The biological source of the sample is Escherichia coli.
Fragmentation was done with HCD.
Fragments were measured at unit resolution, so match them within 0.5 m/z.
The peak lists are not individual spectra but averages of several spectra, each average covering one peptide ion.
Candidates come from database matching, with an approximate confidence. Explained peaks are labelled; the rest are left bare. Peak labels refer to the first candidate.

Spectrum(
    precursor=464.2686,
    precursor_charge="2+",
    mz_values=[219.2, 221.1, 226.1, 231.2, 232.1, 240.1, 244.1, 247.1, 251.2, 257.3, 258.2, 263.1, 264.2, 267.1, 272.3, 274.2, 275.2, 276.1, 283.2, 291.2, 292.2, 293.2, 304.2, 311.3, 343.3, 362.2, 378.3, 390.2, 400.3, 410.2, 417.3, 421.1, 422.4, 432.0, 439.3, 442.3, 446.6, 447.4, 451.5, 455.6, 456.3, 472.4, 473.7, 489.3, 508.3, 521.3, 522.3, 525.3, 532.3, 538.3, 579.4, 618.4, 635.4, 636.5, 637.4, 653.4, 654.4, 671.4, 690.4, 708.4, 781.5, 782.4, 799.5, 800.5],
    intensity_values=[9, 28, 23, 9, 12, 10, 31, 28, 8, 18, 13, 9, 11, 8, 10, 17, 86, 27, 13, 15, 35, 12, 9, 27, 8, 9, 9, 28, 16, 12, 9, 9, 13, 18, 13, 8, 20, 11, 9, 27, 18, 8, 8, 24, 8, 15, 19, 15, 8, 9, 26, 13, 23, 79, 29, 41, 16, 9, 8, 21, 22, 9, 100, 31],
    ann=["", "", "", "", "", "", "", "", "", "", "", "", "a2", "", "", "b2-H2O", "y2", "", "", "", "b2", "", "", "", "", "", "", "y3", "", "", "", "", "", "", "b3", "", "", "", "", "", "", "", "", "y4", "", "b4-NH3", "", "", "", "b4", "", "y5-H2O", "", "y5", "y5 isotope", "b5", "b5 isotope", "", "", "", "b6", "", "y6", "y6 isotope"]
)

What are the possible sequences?
KYFVDKK - firm

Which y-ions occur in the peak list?
y2, y3, y4, y5 and y6.

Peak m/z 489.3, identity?
m/z 489.3 = y4; the last 4 residues (VDKK), charge 1+.

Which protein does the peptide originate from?
Glutaredoxin 2 (grxB, P0AC59), residues 120 to 126.

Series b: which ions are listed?
b2, b3, b4, b5 and b6.